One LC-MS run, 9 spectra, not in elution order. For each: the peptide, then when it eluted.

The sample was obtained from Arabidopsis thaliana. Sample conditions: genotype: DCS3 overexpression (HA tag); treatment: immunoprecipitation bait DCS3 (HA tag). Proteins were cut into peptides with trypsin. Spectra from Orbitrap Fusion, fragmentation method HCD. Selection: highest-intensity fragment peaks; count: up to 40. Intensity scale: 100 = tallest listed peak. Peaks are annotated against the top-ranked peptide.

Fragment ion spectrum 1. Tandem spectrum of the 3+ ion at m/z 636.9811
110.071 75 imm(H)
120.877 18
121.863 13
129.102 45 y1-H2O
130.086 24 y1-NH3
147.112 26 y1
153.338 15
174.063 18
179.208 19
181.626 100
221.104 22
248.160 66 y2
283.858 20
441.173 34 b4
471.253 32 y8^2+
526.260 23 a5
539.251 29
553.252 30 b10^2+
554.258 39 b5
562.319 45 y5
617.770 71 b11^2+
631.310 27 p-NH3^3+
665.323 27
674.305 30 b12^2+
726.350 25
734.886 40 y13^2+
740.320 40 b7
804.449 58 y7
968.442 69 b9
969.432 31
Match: SSEHLADLDHEISQVTK
Match probability: 0.99
Competing matches: none
Recorded at 64.0 min

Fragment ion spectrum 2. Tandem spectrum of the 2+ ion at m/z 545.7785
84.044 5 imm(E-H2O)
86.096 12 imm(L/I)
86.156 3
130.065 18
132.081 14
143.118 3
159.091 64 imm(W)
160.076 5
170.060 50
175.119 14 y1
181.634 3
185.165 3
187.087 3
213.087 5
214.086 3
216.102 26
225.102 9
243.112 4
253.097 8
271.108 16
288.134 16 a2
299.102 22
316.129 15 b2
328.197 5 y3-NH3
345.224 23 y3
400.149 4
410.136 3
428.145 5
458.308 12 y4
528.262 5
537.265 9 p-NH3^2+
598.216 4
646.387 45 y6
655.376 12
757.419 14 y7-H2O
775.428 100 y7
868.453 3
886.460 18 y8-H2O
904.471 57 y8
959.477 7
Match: WEETSLGIR
Match probability: 0.99
Competing matches: none
Recorded at 59.0 min

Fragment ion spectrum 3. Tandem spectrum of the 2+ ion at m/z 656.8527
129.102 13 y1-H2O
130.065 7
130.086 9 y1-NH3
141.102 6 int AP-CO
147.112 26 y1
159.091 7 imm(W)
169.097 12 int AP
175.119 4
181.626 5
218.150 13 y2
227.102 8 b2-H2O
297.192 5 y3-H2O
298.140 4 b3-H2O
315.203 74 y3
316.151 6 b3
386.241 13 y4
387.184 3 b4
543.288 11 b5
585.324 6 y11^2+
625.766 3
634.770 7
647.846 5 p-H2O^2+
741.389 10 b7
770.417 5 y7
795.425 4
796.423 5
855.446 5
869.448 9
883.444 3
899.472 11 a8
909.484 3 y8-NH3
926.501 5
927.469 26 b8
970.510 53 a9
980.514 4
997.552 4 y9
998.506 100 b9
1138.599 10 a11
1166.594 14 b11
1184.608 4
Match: (ac)-TTAARPTWAPAK
Match probability: 0.99
Competing matches: none
Recorded at 45.7 min

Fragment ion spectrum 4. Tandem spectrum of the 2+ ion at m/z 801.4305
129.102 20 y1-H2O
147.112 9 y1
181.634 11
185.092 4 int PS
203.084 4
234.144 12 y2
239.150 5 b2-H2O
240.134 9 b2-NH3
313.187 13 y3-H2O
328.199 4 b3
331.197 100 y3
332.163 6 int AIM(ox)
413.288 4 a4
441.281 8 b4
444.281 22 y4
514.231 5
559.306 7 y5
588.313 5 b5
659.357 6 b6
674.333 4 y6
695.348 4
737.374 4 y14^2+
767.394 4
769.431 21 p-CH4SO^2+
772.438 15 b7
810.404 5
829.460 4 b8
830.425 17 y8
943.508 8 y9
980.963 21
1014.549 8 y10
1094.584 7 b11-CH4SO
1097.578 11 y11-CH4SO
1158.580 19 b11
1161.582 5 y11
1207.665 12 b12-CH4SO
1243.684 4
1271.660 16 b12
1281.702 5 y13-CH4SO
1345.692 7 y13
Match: KQAIM(ox)AIGVDDIPSK
Match probability: 0.99
Competing matches: none
Recorded at 57.4 min

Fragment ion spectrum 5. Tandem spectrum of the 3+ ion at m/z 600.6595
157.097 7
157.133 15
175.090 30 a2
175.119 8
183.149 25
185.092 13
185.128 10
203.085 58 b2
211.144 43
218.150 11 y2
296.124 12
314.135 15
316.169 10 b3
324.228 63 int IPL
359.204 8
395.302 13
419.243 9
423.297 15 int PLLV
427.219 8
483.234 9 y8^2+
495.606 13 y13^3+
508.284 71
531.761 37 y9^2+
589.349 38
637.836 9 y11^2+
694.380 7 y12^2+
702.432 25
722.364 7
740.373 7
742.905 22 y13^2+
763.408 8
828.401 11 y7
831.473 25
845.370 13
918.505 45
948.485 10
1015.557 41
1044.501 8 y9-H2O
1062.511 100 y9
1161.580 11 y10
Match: MAIPLLVPHMNLHDAK
Match probability: 0.99
Competing matches: none
Likely co-fragmented peptide: IAPSELGILMR/2 at m/z 600.34, with 175.119: y1 | 185.128: b2 | 419.243: y3 | 589.349: y5 | 702.432: y6 | 831.473: y7 | 918.505: y8 | 1015.557: y9
Recorded at 90.6 min

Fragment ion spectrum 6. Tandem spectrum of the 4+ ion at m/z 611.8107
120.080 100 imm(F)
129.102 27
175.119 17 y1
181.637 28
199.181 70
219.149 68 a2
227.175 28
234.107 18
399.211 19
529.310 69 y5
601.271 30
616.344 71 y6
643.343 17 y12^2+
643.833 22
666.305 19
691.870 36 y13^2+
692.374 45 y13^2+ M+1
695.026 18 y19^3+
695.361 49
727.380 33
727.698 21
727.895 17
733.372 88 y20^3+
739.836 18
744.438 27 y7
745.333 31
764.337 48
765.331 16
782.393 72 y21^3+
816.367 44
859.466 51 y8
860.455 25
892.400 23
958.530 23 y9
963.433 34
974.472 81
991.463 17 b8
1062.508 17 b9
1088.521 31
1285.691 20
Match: VFDMNRLDAPPTEVDKSPGSIR
Match probability: 0.99
Competing matches: none
Recorded at 72.4 min

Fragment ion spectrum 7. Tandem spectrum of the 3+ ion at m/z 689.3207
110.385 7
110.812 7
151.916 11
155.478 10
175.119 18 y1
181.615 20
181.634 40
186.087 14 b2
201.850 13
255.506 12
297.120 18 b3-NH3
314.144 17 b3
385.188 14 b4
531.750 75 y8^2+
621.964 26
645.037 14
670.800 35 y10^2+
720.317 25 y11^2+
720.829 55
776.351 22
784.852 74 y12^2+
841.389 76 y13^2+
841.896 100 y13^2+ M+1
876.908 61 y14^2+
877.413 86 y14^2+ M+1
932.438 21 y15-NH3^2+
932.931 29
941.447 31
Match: ANQALEVYDWMNNRGER
Match probability: 0.99
Competing matches: none
Recorded at 83.2 min

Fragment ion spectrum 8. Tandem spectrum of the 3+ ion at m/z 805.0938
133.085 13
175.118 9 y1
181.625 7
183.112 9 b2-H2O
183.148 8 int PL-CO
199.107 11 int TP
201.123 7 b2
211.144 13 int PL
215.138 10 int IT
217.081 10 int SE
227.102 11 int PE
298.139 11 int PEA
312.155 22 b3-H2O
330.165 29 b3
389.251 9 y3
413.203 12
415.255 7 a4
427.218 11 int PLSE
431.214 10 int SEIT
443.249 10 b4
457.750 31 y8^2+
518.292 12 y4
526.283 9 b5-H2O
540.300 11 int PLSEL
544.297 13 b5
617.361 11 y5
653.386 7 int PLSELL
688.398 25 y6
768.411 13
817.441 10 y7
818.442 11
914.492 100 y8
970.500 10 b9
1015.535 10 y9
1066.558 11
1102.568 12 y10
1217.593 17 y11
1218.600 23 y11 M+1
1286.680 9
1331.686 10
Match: LSEITPLSELLDSTPEAVETLR
Match probability: 0.99
Competing matches: none
Recorded at 115.2 min

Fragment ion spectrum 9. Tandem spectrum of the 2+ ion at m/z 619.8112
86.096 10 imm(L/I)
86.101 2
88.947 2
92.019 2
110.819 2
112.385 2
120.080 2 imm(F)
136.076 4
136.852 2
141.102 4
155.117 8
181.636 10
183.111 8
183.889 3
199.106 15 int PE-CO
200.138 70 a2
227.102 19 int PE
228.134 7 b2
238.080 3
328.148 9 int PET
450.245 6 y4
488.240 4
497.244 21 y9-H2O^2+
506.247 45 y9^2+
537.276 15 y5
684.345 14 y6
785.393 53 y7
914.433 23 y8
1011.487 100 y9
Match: NIPETFSFAGR
Match probability: 0.99
Competing matches: none
Recorded at 74.9 min